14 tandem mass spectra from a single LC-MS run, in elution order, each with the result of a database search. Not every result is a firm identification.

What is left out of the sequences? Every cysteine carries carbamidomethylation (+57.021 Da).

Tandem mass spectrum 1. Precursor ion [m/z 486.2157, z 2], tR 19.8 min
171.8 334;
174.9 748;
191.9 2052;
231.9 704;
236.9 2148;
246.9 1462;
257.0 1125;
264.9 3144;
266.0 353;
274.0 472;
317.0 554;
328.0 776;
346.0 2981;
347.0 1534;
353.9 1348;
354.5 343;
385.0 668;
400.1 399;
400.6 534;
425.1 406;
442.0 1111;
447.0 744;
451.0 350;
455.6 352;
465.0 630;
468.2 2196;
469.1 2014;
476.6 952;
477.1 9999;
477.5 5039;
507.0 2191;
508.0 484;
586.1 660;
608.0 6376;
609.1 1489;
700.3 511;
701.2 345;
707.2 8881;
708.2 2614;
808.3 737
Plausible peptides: {"YTVTCN[Deamidated]GR": "98%"}
Fragment assignments:
174.9 y1+
231.9 y2+
236.9 a2+
246.9 b2-H2O+
264.9 b2+
346.0 b3-H2O+
347.0 y3+
353.9 y6++
447.0 b4-H2O+
465.0 b4+
477.1 prec-H2O++
507.0 y4+
508.0 y4+ 13C
608.0 y5+
609.1 y5+ 13C
707.2 y6+
708.2 y6+ 13C
808.3 y7+

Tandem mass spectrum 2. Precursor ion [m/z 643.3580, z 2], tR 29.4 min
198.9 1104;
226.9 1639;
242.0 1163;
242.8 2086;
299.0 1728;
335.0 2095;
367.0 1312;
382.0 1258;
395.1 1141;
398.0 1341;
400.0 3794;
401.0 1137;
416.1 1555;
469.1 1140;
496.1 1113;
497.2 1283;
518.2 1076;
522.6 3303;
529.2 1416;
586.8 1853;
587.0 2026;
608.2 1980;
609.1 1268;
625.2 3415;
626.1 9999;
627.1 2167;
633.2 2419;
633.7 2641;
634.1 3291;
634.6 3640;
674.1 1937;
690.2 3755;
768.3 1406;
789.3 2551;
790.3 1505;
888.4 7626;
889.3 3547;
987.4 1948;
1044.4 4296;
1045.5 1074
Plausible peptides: {"LQGVVVGDKNEK": "99%"}
Fragment assignments:
242.0 b2+
299.0 b3+
395.1 y7++
398.0 b4+
469.1 a5+
497.2 b5+
518.2 y4+
522.6 y10++
586.8 y11++
633.2 y5+
634.6 prec-H2O++
690.2 y6+
768.3 b8+
789.3 y7+
790.3 y7+ 13C
888.4 y8+
889.3 y8+ 13C
987.4 y9+
1044.4 y10+
1045.5 y10+ 13C

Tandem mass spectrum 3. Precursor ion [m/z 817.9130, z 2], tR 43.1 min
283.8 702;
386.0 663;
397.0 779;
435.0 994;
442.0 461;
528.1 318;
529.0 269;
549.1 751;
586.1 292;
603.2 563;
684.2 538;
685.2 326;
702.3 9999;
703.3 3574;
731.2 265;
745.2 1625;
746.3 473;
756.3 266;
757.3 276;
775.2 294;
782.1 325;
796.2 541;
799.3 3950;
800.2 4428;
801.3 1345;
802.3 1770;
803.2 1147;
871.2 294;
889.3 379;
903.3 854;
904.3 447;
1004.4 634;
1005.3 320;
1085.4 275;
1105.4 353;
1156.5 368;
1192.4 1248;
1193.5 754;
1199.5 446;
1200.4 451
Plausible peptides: {"GDVAVSTTTGPVNPYR picked at isotope +1": "99%"}
Fragment assignments:
435.0 y3+
442.0 b5+
549.1 y4+
731.2 b8+
745.2 y6+
746.3 y6+ 13C
802.3 y7+
803.2 y7+ 13C
871.2 b10-H2O+
889.3 b10+
903.3 y8+
904.3 y8+ 13C
1004.4 y9+
1005.3 y9+ 13C
1085.4 b12+
1105.4 y10+
1192.4 y11+
1193.5 y11+ 13C
1199.5 b13+

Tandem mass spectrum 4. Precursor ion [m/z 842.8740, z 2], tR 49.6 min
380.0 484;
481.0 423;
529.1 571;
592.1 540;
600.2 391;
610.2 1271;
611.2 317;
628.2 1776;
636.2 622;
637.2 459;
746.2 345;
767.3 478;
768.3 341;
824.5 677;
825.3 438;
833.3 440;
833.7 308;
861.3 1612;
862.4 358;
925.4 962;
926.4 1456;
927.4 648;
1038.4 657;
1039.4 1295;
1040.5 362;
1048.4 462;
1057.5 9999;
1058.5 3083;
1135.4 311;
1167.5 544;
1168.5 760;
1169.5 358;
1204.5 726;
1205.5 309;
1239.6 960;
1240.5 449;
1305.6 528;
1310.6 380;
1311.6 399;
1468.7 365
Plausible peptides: {"TYDTFPVN[Deamidated]GNEAEAR": "95%"}
Fragment assignments:
380.0 b3+
529.1 y10++
600.2 a5+
610.2 b5-H2O+
628.2 b5+
746.2 y7+
824.5 b7+
825.3 b7+ 13C
861.3 y8+
862.4 y8+ 13C
1039.4 y10-H2O+
1057.5 y10+
1058.5 y10+ 13C
1204.5 y11+
1205.5 y11+ 13C
1239.6 b11+
1240.5 b11+ 13C
1305.6 y12+
1310.6 b12+

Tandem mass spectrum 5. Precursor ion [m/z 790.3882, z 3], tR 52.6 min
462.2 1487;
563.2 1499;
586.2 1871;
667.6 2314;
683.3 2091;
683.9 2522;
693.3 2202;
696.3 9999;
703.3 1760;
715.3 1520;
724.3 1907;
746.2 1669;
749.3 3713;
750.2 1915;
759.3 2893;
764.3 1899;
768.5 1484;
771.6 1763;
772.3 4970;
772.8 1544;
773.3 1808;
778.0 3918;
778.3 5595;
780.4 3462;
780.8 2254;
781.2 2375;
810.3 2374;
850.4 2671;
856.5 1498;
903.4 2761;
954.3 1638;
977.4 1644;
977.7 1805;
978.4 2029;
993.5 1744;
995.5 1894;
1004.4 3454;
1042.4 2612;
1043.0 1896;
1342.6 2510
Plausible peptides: {"MLQQDKPDDYVLATGETTSVR picked at isotope +2": "65%"}
Fragment assignments:
462.2 y4+
563.2 y5+
667.6 b11++
724.3 b12++
746.2 y20+++
749.3 y7+
750.2 y7+ 13C
759.3 b13++
764.3 y14++
810.3 b14++
850.4 y8+
903.4 y9-H2O+ or b16++
1004.4 b18++

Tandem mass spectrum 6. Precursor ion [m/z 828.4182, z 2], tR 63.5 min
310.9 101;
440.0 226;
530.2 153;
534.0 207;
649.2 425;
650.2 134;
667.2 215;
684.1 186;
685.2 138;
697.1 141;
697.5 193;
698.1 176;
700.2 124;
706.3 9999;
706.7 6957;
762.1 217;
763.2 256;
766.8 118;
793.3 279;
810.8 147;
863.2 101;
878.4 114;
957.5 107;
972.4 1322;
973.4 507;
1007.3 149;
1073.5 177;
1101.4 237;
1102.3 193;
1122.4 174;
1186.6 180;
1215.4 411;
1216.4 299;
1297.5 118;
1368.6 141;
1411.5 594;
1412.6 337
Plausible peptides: {"MIPVNEPLLN[Deamidated]GNESK": "98%"}
Fragment assignments:
534.0 y5+
649.2 y6+
650.2 y6+ 13C
667.2 b6-NH3+
684.1 b6+
706.3 y13++
762.1 y7+
763.2 b7-H2O+
972.4 y9+
973.4 y9+ 13C
1101.4 y10+
1102.3 y10+ 13C
1122.4 b10+
1215.4 y11+
1216.4 y11+ 13C
1411.5 y13+
1412.6 y13+ 13C

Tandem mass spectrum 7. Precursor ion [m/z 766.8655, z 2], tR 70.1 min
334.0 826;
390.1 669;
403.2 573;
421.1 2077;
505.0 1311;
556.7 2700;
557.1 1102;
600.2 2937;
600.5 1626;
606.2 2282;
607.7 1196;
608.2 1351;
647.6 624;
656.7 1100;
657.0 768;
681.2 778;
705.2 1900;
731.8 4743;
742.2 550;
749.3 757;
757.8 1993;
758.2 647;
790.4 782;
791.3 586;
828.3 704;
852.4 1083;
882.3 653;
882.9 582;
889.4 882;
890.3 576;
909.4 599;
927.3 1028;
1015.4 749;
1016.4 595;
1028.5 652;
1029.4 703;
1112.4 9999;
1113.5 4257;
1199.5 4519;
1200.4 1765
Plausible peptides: {"GYLSPYFVTN[Deamidated]QDK": "90%", "GYLSPYFVTNQ[Deamidated]DK": "5%"}
Fragment assignments for the leading candidate:
334.0 b3+
390.1 y3+
403.2 b4-H2O+
421.1 b4+
505.0 y4+
556.7 y9++
600.2 y10++
606.2 y5+
656.7 y11++
681.2 b6+
705.2 y6+
757.8 prec-H2O++
828.3 b7+
852.4 y7+
909.4 b8-H2O+
927.3 b8+
1015.4 y8+
1016.4 y8+ 13C
1028.5 b9+
1112.4 y9+
1113.5 y9+ 13C
1199.5 y10+
1200.4 y10+ 13C

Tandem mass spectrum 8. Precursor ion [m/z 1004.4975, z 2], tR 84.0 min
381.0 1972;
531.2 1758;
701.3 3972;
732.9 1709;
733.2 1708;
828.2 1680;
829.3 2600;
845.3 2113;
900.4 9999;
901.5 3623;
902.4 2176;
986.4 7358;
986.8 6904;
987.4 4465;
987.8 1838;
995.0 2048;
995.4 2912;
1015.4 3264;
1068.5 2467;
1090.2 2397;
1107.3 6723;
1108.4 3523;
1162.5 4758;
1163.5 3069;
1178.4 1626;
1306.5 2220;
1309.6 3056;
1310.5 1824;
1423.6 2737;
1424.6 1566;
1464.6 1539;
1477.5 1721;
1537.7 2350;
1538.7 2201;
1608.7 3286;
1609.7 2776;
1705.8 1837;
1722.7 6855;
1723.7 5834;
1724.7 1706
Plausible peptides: {"HFNANNFFDAQGLAALTR picked at isotope +1": "99%"}
Fragment assignments:
381.0 b3-H2O+
531.2 y5+
701.3 y7+
828.2 b7-NH3+
829.3 y8+
845.3 b7+
900.4 y9+
901.5 y9+ 13C
995.0 prec-H2O++
1015.4 y10+
1090.2 b9-NH3+
1107.3 b9+
1108.4 b9+ 13C
1162.5 y11+
1163.5 y11+ 13C
1178.4 b10+
1306.5 b11+
1309.6 y12+
1310.5 y12+ 13C
1423.6 y13+
1424.6 y13+ 13C
1537.7 y14+
1538.7 y14+ 13C
1608.7 y15+
1609.7 y15+ 13C
1705.8 y16-NH3+
1722.7 y16+
1723.7 y16+ 13C

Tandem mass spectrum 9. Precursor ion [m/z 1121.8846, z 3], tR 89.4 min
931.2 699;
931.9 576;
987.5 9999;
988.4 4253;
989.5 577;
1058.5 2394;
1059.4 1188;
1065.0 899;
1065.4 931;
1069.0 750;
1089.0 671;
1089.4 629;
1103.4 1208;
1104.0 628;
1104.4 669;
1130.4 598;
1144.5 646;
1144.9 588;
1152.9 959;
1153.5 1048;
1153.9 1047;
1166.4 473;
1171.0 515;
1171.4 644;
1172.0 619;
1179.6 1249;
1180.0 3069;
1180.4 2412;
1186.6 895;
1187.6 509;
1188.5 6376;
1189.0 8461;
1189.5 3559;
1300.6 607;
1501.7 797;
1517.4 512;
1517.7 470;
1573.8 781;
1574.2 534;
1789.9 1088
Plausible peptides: {"AVPSDHFPAPFPNAEAAAASNNGAAPPDFSLIAK picked at isotope +1": "45%", "AVPSDHFPAPFPN[Deamidated]AEAAAASNNGAAPPDFSLIAK": "10%"}
Fragment assignments for the leading candidate:
987.5 y9+
988.4 y9+ 13C
1058.5 y10+
1059.4 y10+ 13C
1065.0 y32+++
1089.0 b22++
1153.5 b24++
1166.4 b11+
1179.6 b25-H2O++
1186.6 y12+
1187.6 y12+ 13C
1189.0 b25++
1300.6 y13+
1501.7 y15+

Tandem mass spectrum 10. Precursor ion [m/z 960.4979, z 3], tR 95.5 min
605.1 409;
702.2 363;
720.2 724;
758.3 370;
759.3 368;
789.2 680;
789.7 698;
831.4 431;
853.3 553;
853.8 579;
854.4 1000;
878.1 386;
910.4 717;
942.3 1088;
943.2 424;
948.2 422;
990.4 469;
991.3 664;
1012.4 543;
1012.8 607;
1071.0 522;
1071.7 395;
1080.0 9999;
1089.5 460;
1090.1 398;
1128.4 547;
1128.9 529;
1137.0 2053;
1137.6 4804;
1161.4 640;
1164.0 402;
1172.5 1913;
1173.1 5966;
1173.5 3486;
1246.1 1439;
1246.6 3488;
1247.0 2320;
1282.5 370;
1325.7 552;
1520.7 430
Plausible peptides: {"LDSAFADPLELNQN[Deamidated]SHIGTPGLVEALR picked at isotope +1": "40%", "LDSAFADPLELN[Deamidated]QNSHIGTPGLVEALR picked at isotope +1": "35%", "LDSAFADPLELNQ[Deamidated]NSHIGTPGLVEALR picked at isotope +1": "10%"}
Fragment assignments for the leading candidate:
605.1 b6+
702.2 b7-H2O+
720.2 b7+
853.8 y16++
854.4 y8+
910.4 y17++
1012.4 y10+
1012.8 b19++
1080.0 y20++
1090.1 b21++
1137.6 y21++
1172.5 b11+
1173.1 y22++
1246.6 y23++
1325.7 y25++

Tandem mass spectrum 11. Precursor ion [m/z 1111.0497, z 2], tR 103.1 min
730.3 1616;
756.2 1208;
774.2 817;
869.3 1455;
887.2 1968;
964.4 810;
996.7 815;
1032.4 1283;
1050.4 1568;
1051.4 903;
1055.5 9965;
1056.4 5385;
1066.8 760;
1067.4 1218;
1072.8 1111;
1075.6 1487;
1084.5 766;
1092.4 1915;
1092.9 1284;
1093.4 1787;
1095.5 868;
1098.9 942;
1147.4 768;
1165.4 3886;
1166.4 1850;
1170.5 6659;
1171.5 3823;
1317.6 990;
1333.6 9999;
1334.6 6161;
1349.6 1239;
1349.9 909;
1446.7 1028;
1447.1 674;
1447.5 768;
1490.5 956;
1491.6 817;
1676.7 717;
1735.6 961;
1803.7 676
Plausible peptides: {"ITLDTDDIYDPDIDVVELR picked at isotope +1": "90%"}
Fragment assignments:
730.3 y6+
756.2 b7-H2O+
774.2 b7+
869.3 b8-H2O+
887.2 b8+
1032.4 b9-H2O+
1050.4 b9+
1051.4 b9+ 13C
1055.5 y9+
1056.4 y9+ 13C
1147.4 b10-H2O+
1165.4 b10+
1166.4 b10+ 13C
1170.5 y10+
1171.5 y10+ 13C
1333.6 y11+
1334.6 y11+ 13C
1446.7 y12+
1490.5 b13+
1491.6 b13+ 13C
1803.7 b16+

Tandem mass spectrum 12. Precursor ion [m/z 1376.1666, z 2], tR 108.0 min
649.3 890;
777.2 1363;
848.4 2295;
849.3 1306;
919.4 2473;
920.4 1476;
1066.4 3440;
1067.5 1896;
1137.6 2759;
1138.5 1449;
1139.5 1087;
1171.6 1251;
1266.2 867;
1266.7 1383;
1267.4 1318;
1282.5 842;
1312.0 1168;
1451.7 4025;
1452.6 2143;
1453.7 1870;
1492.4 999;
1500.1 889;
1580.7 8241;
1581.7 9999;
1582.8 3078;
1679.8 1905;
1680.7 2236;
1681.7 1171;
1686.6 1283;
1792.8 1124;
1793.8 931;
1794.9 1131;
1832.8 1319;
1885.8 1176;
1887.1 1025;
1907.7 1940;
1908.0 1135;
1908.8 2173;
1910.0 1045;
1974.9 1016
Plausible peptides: {"AGWSVNDLDLVEANEAFAAQACAVTK picked at isotope +1": "40%", "AGWSVNDLNLVEANEAFAAQACAVTK picked at isotope +2": "25%", "AGWSVNDLN[Deamidated]LVEANEAFAAQACAVTK picked at isotope +1": "15%", "AGWSVNDLNLVEAN[Deamidated]EAFAAQACAVTK picked at isotope +1": "10%"}
Fragment assignments for the leading candidate:
649.3 y6+
848.4 y8+
849.3 y8+ 13C
919.4 y9+
920.4 y9+ 13C
1066.4 y10+
1067.5 y10+ 13C
1137.6 y11+
1138.5 y11+ 13C
1266.7 y12+
1282.5 b12-NH3+
1451.7 y14+
1452.6 y14+ 13C
1580.7 y15+
1581.7 y15+ 13C
1679.8 y16+
1680.7 y16+ 13C
1792.8 y17+
1793.8 y17+ 13C
1885.8 b18-NH3+
1908.0 y18+

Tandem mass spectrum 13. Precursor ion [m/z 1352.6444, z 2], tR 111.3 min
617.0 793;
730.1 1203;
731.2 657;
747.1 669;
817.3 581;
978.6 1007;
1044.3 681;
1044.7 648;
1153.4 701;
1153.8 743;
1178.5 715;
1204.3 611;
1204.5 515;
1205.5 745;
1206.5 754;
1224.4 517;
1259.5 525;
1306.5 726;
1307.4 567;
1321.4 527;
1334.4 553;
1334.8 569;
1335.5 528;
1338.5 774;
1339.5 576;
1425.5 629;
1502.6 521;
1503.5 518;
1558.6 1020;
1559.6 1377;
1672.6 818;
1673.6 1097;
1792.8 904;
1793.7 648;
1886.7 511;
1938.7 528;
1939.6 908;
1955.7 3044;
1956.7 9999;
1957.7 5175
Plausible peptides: {"NALVAFMPWNGYN[Deamidated]YEDSILLSER picked at isotope +1": "70%", "NALVAFMPWN[Deamidated]GYNYEDSILLSER picked at isotope +1": "20%"}
Fragment assignments for the leading candidate:
617.0 y5+
730.1 b7-NH3+
731.2 b7-NH3+ 13C
747.1 b7+
817.3 y7+
978.6 y16++
1153.8 y19++
1206.5 y10-H2O+
1224.4 y10+
1259.5 y21++
1321.4 y11-H2O+
1502.6 y12+
1503.5 y12+ 13C
1559.6 y13+
1673.6 y14+
1886.7 b16+
1938.7 y16-H2O+
1939.6 y16-NH3+
1955.7 b17-H2O+
1956.7 y16+
1957.7 y16+ 13C

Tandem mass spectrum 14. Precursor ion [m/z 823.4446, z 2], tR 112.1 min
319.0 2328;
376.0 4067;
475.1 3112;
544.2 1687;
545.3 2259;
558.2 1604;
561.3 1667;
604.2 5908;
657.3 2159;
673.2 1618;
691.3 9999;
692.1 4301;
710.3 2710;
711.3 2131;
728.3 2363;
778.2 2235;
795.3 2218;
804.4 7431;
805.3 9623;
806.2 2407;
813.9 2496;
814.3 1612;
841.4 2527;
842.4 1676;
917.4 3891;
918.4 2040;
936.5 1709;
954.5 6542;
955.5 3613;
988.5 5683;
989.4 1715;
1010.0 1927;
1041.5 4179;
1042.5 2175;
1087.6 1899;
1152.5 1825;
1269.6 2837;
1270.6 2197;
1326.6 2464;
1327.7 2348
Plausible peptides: {"EDISLVAILSEVGSGR picked at isotope +1": "99%"}
Fragment assignments:
319.0 y3+
376.0 y4+
475.1 y5+
544.2 y11++
558.2 b5+
604.2 y6+
657.3 b6+
673.2 y7-H2O+
691.3 y7+
692.1 y7+ 13C
710.3 b7-H2O+
728.3 b7+
804.4 y8+
813.9 prec-H2O++
841.4 b8+
842.4 b8+ 13C
917.4 y9+
918.4 y9+ 13C
936.5 b9-H2O+
954.5 b9+
955.5 b9+ 13C
988.5 y10+
989.4 y10+ 13C
1041.5 b10+
1042.5 b10+ 13C
1087.6 y11+
1152.5 b11-H2O+
1269.6 b12+
1270.6 b12+ 13C
1326.6 b13+
1327.7 b13+ 13C

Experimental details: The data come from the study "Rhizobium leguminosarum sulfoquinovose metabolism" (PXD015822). organism=Rhizobium cf. leguminosarum. Sample details: material: whole cell lysate; treatment: sulfoquinovose. Cleavage enzyme: trypsin. Instrument = LTQ Orbitrap Elite; fragmentation = CID. MS2 resolution: low (0.5 m/z tolerance).